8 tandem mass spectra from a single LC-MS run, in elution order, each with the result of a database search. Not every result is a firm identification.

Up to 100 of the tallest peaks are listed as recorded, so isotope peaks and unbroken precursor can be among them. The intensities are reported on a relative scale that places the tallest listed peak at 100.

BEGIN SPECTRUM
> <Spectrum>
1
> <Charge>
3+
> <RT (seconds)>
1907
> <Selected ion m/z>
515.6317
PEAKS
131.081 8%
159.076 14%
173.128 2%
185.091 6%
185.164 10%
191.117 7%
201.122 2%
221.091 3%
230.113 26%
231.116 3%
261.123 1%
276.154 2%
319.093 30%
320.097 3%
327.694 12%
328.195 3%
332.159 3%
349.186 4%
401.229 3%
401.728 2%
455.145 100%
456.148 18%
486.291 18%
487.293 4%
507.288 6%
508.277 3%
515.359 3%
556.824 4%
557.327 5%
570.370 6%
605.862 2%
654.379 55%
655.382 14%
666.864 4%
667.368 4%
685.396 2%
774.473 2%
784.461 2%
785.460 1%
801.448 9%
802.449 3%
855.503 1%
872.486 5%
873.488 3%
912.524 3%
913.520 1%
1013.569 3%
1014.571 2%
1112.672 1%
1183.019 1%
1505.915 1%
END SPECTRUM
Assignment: LVGYVTGAVDPVKAR
ID confidence: highly likely
Not ruled out: none in contention
Bonds covered: 8 of 14
Marked peaks: a2 at 185.164, y10(2+) at 507.288, y11(2+) at 556.824, y5 at 570.370, y13(2+) at 666.864, y13(2+) M+1 at 667.368, y6 at 685.396, y7 at 784.461, y7 M+1 at 785.460, y8 at 855.503, y9 at 912.524, y9 M+1 at 913.520, y10 at 1013.569, y10 M+1 at 1014.571

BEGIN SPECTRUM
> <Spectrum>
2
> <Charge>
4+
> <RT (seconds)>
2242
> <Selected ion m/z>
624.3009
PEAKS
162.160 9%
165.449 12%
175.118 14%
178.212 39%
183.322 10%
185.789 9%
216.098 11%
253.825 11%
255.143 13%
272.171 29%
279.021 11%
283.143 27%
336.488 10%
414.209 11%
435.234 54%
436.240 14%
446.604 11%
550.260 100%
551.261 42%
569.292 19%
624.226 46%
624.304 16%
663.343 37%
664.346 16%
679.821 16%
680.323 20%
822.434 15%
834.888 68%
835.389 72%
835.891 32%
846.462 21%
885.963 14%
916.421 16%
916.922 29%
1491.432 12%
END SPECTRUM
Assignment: FYSQATGHAHPLTAADYLDYPR
ID confidence: highly likely
Not ruled out: none in contention
Bonds covered: 6 of 21
Marked peaks: y1 at 175.118, int. SQ at 216.098, y2-17 at 255.143, y2 at 272.171, a2 at 283.143, y3 at 435.234, y3 M+1 at 436.240, y4 at 550.260, y4 M+1 at 551.261, int. PLTAAD at 569.292, y5 at 663.343, y5 M+1 at 664.346, b16(2+) at 834.888, b16(2+) M+1 at 835.389, b16(2+) M+2 at 835.891, b17(2+) at 916.421, b17(2+) M+1 at 916.922

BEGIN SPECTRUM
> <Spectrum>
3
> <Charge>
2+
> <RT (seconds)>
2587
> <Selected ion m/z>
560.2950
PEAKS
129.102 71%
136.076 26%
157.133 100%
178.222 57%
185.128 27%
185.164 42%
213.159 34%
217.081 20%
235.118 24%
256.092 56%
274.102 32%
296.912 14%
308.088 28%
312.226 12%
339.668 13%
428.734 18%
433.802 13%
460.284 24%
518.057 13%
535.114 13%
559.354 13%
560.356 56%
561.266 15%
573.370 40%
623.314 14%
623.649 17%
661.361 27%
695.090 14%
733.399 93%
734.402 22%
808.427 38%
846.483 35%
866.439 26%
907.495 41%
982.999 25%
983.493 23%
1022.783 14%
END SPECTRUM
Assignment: DSALC[+57.0215]LATLR
ID confidence: highly likely
Not ruled out: none in contention
Bonds covered: 4 of 9
Marked peaks: b3-18 at 256.092, b3 at 274.102, y4 at 460.284, y5 at 573.370, y6 at 733.399, y6 M+1 at 734.402, y7 at 846.483
Likely interfering peptide: LVVFSSIAGAR, 2+, precursor 560.33. Ions: b2 at 213.159, b3 at 312.226, y7 at 661.361, y8 at 808.427, y9 at 907.495

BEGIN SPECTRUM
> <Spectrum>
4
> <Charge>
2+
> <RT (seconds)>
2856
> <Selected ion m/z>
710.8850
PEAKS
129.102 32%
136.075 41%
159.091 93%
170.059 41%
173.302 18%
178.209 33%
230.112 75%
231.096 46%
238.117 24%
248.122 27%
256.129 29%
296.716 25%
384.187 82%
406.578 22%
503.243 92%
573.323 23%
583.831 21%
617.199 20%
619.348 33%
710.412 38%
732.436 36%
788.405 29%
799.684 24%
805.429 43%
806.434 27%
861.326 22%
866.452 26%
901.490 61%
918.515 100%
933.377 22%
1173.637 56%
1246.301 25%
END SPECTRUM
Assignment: WPATLHVLPSAQT
ID confidence: highly likely
Not ruled out: none in contention
Bonds covered: 3 of 12
Marked peaks: Imm-W at 159.091, y2-18 at 230.112, y2-17 at 231.096, int. PSA-18 at 238.117, y2 at 248.122, int. PSA at 256.129, int. PSAQ at 384.187, y5 at 503.243, b7 at 805.429, b7 M+1 at 806.434, b8 at 918.515, b11 at 1173.637

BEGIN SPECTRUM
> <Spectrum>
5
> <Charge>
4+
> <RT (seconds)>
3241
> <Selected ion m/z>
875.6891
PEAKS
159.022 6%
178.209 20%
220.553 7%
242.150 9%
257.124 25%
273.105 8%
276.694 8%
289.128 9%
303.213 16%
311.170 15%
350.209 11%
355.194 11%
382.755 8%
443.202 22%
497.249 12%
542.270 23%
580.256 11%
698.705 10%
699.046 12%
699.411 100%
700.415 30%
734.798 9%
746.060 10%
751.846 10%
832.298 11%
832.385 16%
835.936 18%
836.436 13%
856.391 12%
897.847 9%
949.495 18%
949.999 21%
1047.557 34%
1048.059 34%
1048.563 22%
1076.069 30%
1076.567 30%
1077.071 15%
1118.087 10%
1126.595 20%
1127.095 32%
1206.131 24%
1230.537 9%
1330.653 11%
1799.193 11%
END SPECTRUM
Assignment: AGQWVADQYASATGPVNIVQLEGTTGADPAIDRK
ID confidence: highly likely
Not ruled out: none in contention
Bonds covered: 12 of 33
Marked peaks: int. QL at 242.150, b3 at 257.124, y2 at 303.213, int. PVN at 311.170, y6(2+) at 350.209, int. TGPV at 355.194, b4 at 443.202, b5 at 542.270, y20(3+) at 698.705, y20(3+) M+1 at 699.046, y6 at 699.411, y6 M+1 at 700.415, y16(2+) at 835.936, y16(2+) M+1 at 836.436, b8 at 856.391, y18(2+) at 949.495, y18(2+) M+1 at 949.999, y20(2+) at 1047.557, y20(2+) M+1 at 1048.059, y20(2+) M+2 at 1048.563, y21(2+) at 1076.069, y21(2+) M+1 at 1076.567, y21(2+) M+2 at 1077.071, y22-17(2+) at 1118.087, y22(2+) at 1126.595, y22(2+) M+1 at 1127.095, b12-18 at 1230.537, y13 at 1330.653

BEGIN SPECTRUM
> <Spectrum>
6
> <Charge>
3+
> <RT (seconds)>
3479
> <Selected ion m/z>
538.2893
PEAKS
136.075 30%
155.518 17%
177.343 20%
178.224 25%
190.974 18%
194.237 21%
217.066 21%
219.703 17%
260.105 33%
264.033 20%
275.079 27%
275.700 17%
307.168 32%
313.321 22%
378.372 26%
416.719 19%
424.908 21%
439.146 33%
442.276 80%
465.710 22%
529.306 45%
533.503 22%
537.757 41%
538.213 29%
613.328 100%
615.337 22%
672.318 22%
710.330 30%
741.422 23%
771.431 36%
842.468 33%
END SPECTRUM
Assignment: EAELSAAVAELSPLGR
ID confidence: highly likely
Not ruled out: none in contention
Bonds covered: 5 of 15
Marked peaks: y4 at 442.276, y5 at 529.306, b7 at 672.318, y7 at 771.431, y8 at 842.468

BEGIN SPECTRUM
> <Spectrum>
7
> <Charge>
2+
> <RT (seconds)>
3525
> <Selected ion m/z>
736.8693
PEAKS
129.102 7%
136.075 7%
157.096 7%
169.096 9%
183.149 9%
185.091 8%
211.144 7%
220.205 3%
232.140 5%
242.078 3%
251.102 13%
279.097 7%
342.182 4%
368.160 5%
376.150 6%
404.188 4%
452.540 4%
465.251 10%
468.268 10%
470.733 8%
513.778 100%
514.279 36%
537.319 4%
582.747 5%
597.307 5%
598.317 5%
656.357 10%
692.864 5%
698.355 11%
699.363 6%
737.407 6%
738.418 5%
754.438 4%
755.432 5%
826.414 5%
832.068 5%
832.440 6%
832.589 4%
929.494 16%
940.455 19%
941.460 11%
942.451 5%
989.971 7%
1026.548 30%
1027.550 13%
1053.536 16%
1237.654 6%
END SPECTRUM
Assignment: DYPAPPGAFWVPR
ID confidence: highly likely
Not ruled out: none in contention
Bonds covered: 5 of 12
Marked peaks: Imm-Y at 136.075, int. PA at 169.096, a2 at 251.102, b2 at 279.097, b3 at 376.150, y8(2+) at 465.251, y9(2+) at 513.778, y9(2+) M+1 at 514.279, y7 at 832.440, y8 at 929.494, y9 at 1026.548, y9 M+1 at 1027.550

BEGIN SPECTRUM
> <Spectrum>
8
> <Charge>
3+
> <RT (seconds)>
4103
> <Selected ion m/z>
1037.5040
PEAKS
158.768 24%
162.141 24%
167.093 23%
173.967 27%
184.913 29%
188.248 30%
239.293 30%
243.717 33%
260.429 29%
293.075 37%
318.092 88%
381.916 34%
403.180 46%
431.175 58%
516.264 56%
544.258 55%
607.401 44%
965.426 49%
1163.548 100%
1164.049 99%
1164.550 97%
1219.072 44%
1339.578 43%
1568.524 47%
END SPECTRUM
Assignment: SDDILLQPVSISFDQLHETAEYAEYAR
ID confidence: about even
Not ruled out: none in contention
Marked peaks: b3 at 318.092, a4 at 403.180, b4 at 431.175, a5 at 516.264, b5 at 544.258, y16(2+) at 965.426, y20(2+) at 1163.548, y20(2+) M+1 at 1164.049, y20(2+) M+2 at 1164.550, y21-17(2+) at 1219.072, y11 at 1339.578

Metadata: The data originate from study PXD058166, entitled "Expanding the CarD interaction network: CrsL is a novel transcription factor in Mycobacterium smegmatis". The material is from Mycolicibacterium smegmatis. Anti-FLAG M2 resin immunoprecipitation from lysates, elution with 3x FLAG peptide, tryptic digestion; nanoLC on Acclaim PepMap100 50 cm column coupled to Orbitrap Fusion Lumos, label-free. Sample details: material: cells; genotype: wild type (untagged); time: stationary phase (24 h); medium: Middlebrook 7H9 with 0.2% glycerol and 0.05% Tween 80; extract: anti-FLAG immunoprecipitation eluate. The digesting enzyme was trypsin. Acquired on Orbitrap Fusion Lumos with HCD.